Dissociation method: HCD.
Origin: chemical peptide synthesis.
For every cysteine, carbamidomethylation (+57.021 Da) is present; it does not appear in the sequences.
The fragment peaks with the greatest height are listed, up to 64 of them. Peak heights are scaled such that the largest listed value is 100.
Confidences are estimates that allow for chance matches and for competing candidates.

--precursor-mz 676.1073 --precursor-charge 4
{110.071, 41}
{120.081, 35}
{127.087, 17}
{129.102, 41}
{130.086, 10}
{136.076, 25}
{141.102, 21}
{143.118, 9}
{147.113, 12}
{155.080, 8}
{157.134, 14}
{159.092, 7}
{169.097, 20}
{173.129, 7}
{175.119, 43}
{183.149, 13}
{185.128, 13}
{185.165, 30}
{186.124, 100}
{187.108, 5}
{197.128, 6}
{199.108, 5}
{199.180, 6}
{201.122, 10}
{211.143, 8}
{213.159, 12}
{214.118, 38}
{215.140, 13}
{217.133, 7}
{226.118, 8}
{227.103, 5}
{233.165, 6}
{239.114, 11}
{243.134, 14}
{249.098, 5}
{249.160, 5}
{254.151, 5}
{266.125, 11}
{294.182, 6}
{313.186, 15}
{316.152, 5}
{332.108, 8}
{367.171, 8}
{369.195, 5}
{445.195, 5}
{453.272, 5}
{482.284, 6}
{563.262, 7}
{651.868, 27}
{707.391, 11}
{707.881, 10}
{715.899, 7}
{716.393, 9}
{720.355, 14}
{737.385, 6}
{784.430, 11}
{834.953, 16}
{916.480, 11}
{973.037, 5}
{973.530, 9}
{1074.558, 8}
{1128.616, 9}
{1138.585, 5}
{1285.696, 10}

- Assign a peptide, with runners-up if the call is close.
  NVVIESDLYTHQPLELLPHRGDR
P(correct): 99%

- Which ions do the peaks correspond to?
  H immonium: 110.071
Y immonium: 136.076
y1: 175.119
PL-CO internal: 183.149
VI-CO internal: 185.165
a2: 186.124
PL internal: 211.143
VI internal: 213.159
b2: 214.118
QP internal: 226.118
TH internal: 239.114
y4-H2O(2+): 243.134
HQ internal: 266.125
b3: 313.186
SDL internal: 316.152
ESD internal: 332.108
THQ internal: 367.171
y6(2+): 369.195
IESD internal: 445.195
PLEL internal: 453.272
y8(2+): 482.284
y11(2+): 651.868
y12-NH3(2+): 707.391
y12(2+): 715.899
y6-NH3: 720.355
y6: 737.385
y13(2+): 784.430
y14(2+): 834.953
y15(2+): 916.480
y16(2+): 973.037
y19(2+): 1138.585
y11-NH3: 1285.696

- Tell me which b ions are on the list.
  b2 and b3.

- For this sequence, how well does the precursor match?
  With a calculated m/z of 676.1069, the error comes to +0.6 ppm.